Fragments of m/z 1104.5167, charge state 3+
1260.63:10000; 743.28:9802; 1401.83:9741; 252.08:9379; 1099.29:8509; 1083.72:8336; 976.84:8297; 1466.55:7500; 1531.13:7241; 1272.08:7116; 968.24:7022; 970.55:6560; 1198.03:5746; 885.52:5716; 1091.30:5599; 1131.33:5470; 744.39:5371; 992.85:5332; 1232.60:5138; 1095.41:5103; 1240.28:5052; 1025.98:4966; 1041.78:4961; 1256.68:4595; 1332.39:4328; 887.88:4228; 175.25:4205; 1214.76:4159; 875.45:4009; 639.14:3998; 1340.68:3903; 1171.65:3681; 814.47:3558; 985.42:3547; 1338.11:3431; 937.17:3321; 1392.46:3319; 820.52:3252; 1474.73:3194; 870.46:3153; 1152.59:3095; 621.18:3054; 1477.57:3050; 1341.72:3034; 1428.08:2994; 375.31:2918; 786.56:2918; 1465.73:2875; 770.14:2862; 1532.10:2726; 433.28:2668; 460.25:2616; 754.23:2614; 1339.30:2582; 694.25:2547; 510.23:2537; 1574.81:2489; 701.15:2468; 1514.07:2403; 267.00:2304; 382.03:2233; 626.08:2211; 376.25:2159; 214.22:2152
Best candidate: NHEEEMLALRGQ[+0.9840]TGGDVNVEMDAAPGVDLSR
Assignment confidence: uncertain
Next best: NHEEEMLALRGQTGGDVN[+0.9840]VEMDAAPGVDLSR, outside chance
Observed mass: 3310.528 Da
Fragment ions, assuming the first: 175.25 y1+, 252.08 b2+, 375.31 y3+, 433.28 b7-H2O++, 510.23 b4+, 639.14 b5+, 743.28 y7+, 744.39 y7+ M+1, 770.14 b6+, 814.47 y8+, 870.46 b16++, 885.52 y9+, 976.84 b18++, 1091.30 b20++, 1131.33 y11+, 1260.63 y12+, 1272.08 y25++, 1401.83 y27++, 1466.55 y28++, 1531.13 y29++

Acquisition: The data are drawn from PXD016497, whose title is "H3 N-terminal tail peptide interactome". The material is from Xenopus laevis. Peptides were produced with trypsin as the protease. How were the spectra acquired? On Orbitrap Fusion, using HCD. Fragment tolerance: 0.5 m/z.